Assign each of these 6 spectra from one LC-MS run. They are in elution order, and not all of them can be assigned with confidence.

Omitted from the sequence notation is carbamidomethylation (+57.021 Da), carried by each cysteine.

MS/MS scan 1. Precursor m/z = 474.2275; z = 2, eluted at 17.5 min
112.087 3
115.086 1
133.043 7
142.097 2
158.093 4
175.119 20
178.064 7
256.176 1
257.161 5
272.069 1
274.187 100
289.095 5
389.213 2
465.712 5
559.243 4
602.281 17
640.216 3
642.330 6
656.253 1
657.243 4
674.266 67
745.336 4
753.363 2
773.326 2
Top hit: CQNRDVR
Conf.: near certain, 98%
Close rivals: none found
Mods: only the fixed ones | Precursor mass error: +0.2 ppm
Peak assignments:
274.19  y2
674.27  b5
175.12  y1
133.04  a1
642.33  y5-NH3
257.16  y2-NH3
465.71  p-NH3(2+)
289.10  b2
559.24  b4
657.24  b5-NH3
158.09  y1-NH3
745.34  a6
112.09  immonium R-NH3
773.33  b6
389.21  y3
272.07  b2-NH3
656.25  b5-H2O
256.18  y2-H2O

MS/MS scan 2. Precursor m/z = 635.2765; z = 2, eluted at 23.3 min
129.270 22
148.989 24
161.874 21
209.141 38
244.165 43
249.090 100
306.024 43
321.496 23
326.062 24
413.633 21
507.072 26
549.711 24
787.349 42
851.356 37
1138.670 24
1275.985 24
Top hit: M[+15.9949]TGLSM[+15.9949]DGGGSPK
Conf.: very likely, 90%
Close rivals: none found
Mods: oxidation on M1 and oxidation on M6 | Precursor mass error: +0.6 ppm
Peak assignments:
249.09  b2
244.17  y2
851.36  y9

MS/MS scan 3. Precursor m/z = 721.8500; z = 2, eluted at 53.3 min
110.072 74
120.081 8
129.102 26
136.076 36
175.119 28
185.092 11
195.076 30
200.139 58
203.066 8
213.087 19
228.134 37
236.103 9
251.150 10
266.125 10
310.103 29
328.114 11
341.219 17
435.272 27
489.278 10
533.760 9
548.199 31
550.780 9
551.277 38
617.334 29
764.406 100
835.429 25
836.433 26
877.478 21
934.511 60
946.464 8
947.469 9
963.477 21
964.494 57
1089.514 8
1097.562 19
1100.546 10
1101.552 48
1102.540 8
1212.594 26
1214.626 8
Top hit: not identified

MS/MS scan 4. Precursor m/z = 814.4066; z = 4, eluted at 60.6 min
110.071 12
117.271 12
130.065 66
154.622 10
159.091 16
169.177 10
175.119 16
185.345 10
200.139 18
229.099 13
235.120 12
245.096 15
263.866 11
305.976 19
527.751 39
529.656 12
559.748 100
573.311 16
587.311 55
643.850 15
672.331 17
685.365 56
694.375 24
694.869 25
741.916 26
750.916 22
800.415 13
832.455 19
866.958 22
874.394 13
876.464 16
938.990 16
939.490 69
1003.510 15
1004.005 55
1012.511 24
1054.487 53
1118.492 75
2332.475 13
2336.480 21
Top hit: NIGSNRPLSPHITIYSWSLPM[+15.9949]AMSICHR
Conf.: likely, 80%
Close rivals: NIGSNRPLSPHITIYSWSLPMAM[+15.9949]SICHR [long shot, 10%]
Peak assignments (top candidate):
559.75  y9(2+)
1118.49  y9
939.49  b9
685.37  b13-H2O(2+)
1004.01  b18-NH3(2+)
587.31  b11(2+)
1054.49  y9-CH4SO
527.75  y9-CH4SO(2+)
741.92  b14-H2O(2+)
1012.51  b18(2+)
694.38  b13(2+)
866.96  b16-H2O(2+)
750.92  b14(2+)
832.46  b15(2+)
200.14  a2
672.33  y5
175.12  y1
159.09  immonium W
643.85  b12(2+)
245.10  internal PM[+15.9949]
1003.51  b18-H2O(2+)
874.39  y7
235.12  internal PH
110.07  immonium H

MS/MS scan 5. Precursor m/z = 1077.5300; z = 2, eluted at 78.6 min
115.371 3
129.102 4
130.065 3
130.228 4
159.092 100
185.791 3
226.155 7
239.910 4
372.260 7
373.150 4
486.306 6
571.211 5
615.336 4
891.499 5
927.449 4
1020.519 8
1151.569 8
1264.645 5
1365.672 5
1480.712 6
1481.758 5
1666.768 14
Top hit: GITWGEETLM[+15.9949]EYLENPKK
Conf.: likely, 70%
Close rivals: GITW[+15.9949]GEETLMEYLENPKK [long shot, 20%]
Peak assignments (top candidate):
159.09  immonium W
1020.52  y8
372.26  y3
226.16  internal PK
486.31  y4
891.50  y7
373.15  internal WGE
615.34  y5
129.10  y1-H2O

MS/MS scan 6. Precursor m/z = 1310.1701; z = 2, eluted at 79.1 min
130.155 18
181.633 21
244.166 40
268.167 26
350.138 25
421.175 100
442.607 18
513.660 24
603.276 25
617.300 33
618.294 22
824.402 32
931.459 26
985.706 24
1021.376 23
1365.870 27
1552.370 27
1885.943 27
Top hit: TTM[+15.9949]ALTVGGTIYCLIALYMASQPK
Conf.: toss-up, 60%
Close rivals: none found
Peak assignments:
421.18  b4
244.17  y2
617.30  b6-H2O
824.40  y7
1885.94  y17
931.46  b10-H2O
350.14  b3

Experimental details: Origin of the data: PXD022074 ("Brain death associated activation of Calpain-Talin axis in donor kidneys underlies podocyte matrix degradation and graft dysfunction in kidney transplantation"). The sample was obtained from Homo sapiens. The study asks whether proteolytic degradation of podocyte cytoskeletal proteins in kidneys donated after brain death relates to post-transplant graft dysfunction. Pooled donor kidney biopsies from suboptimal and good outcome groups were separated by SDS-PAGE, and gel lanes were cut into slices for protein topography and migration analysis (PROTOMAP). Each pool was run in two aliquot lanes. Conditions of this sample: run type: fraction series; material: kidney cortex biopsy, pooled; fraction: gel slice 23. The peptides result from digestion with trypsin. Recorded on Q Exactive HF.